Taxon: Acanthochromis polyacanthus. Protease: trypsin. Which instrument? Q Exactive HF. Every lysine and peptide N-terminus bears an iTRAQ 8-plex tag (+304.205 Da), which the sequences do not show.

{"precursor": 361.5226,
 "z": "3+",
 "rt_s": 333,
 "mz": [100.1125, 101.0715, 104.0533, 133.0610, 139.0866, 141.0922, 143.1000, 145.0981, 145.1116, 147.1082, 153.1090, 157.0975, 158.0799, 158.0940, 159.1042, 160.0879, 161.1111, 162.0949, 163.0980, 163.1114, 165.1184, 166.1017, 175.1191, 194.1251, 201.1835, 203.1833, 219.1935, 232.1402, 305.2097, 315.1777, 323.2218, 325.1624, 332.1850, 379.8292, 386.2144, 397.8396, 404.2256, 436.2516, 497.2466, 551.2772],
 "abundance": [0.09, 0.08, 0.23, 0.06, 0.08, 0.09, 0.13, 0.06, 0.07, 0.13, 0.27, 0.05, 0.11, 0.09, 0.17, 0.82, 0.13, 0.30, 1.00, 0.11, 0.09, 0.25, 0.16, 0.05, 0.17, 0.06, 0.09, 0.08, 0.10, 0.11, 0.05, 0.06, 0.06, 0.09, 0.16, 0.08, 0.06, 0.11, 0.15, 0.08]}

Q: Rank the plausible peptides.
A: MDQATGR
Posterior probability: 0.99
Alternatives: none close

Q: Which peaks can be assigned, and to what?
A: 175.1191 [y1 +R]; 232.1402 [y2 +G]; 404.2256 [y4 +AT]; 436.2516 [b1 +M]; 551.2772 [b2 +D]; 158.0940 [y1-NH3]; 315.1777 [y3-H2O]; 386.2144 [y4-H2O]; 101.0715 [immonium Q]; 104.0533 [immonium M]; 305.2097 [cleaved tag]

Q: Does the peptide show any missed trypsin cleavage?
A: None were missed.

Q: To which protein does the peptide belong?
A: Heterogeneous nuclear ribonucleoprotein A/B (A0A3Q1HAS9), residues 105 to 111.